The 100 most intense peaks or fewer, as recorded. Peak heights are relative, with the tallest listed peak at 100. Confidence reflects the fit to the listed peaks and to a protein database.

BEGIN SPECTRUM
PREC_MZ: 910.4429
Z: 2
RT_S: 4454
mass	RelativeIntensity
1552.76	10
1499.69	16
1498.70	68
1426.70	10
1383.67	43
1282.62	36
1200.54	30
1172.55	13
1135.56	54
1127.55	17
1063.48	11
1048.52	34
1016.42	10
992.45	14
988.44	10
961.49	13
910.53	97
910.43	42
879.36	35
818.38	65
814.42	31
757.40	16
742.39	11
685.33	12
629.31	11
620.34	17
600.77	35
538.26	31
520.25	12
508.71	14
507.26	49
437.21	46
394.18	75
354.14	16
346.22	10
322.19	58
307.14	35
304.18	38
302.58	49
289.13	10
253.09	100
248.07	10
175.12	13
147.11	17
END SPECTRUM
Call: ALHDTFSSFGHILSC[+57.0215]K, 99%
Modified residues: carbamidomethylation on C15 | Monoisotopic mass: 1818.8723 Da | Matched intensity: 75% | Cleavages seen: 14 of 15 | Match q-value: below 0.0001 | From protein: Polyadenylate-binding protein (KK1_030175, A0A151S031) | Protein's organism: Cajanus cajan | Precursor neutral mass: 1818.871 Da | Order not shown by the fragments: A1-L2
Peaks accounted for:
253.09: HD internal
394.18: y3+
1498.70: y13+
818.38: y14++
322.19: b3+
1135.56: y10+
507.26: y4+
437.21: b4+
1383.67: y12+
304.18: b3-H2O+
1282.62: y11+
600.77: b11++
307.14: y2+
1048.52: y9+
538.26: b5+
814.42: y7+
1200.54: b11+
147.11: y1+
620.34: y5+
757.40: y6+
354.14: HDT internal
1499.69: y13+ isotope
961.49: y8+
1172.55: a11+
520.25: b5-H2O+
685.33: b6+
1063.48: b10+
289.13: y2-H2O+
988.44: b9-H2O+
1426.70: b13+
248.07: SC[+57.0215] internal

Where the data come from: The sample originates from Cajanus cajan. Proteins were digested with trypsin. Spectra from Q Exactive HF.